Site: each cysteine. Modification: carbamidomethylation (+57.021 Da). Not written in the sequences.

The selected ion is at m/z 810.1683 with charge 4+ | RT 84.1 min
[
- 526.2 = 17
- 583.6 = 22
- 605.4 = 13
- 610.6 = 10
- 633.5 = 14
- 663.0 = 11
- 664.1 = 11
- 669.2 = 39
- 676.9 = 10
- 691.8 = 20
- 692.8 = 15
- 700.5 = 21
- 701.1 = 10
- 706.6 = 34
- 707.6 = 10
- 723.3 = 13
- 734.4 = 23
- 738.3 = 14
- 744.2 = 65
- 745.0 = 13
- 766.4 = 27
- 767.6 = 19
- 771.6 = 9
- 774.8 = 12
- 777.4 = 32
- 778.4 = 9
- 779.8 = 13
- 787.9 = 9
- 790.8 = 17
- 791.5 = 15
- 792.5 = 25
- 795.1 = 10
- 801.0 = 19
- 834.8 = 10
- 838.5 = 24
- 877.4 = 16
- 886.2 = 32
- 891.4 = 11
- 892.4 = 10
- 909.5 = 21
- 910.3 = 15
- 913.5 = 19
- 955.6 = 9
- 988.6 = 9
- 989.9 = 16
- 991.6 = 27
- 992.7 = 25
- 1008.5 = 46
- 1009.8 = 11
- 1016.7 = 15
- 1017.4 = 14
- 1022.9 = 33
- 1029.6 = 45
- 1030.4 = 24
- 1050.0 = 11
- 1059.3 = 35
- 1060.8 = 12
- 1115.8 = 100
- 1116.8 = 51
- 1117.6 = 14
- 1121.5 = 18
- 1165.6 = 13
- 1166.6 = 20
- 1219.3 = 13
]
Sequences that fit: {"TAVIDHHNYDVSDLGQHTLIVADTENLLK[Label:13C(6)]": 0.99}
Modifications: a heavy SILAC label on K29
Molecular formula: C135[13C]6H223N39O48
Calculated monoisotopic mass: 3236.6409 Da
Error: +1.0 ppm
Share of listed intensity explained: 47%
Cleavages seen: 12 of 28
From protein: Dolichyl-diphosphooligosaccharide--protein glycosyltransferase 48 kDa subunit (Ddost, O54734)
Position in protein: 139-167
Organism: Mus musculus
Peaks accounted for:
[
- 526.2 = 17 b(9)^2
- 583.6 = 22 ?
- 605.4 = 13 ?
- 610.6 = 10 ?
- 633.5 = 14 b(11)^2
- 663.0 = 11 ?
- 664.1 = 11 ?
- 669.2 = 39 ?
- 676.9 = 10 b(12)^2
- 691.8 = 20 ?
- 692.8 = 15 ?
- 700.5 = 21 ?
- 701.1 = 10 ?
- 706.6 = 34 b(19)^3
- 707.6 = 10 ?
- 723.3 = 13 y(6)
- 734.4 = 23 b(13)^2
- 738.3 = 14 ?
- 744.2 = 65 b(20)^3
- 745.0 = 13 ?
- 766.4 = 27 ?
- 767.6 = 19 ?
- 771.6 = 9 ?
- 774.8 = 12 ?
- 777.4 = 32 b(21)^3
- 778.4 = 9 ?
- 779.8 = 13 ?
- 787.9 = 9 ?
- 790.8 = 17 ?
- 791.5 = 15 ?
- 792.5 = 25 ?
- 795.1 = 10 ?
- 801.0 = 19 y(14)^2 or b(22)^3
- 834.8 = 10 ?
- 838.5 = 24 y(7)
- 877.4 = 16 ?
- 886.2 = 32 y(16)^2
- 891.4 = 11 ?
- 892.4 = 10 ?
- 909.5 = 21 y(8)
- 910.3 = 15 y(8) M+1
- 913.5 = 19 ?
- 955.6 = 9 ?
- 988.6 = 9 ?
- 989.9 = 16 ?
- 991.6 = 27 ?
- 992.7 = 25 ?
- 1008.5 = 46 y(9)
- 1009.8 = 11 ?
- 1016.7 = 15 ?
- 1017.4 = 14 ?
- 1022.9 = 33 y(27)^3
- 1029.6 = 45 b(28)^3
- 1030.4 = 24 ?
- 1050.0 = 11 ?
- 1059.3 = 35 b(19)^2
- 1060.8 = 12 ?
- 1115.8 = 100 b(20)^2
- 1116.8 = 51 ?
- 1117.6 = 14 ?
- 1121.5 = 18 y(10)
- 1165.6 = 13 ?
- 1166.6 = 20 b(10)
- 1219.3 = 13 ?
]

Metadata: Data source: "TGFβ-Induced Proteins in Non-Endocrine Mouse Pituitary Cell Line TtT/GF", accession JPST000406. The sample was prepared from Mus musculus. The sample: strain: TtT/GF; material: cultured cells; silac mix: vehicle (light) and TGFβ (heavy); fraction: fraction 5. The protein sample was treated with trypsin for digestion. Measured on LTQ Orbitrap. Fragment tolerance: 0.5 m/z.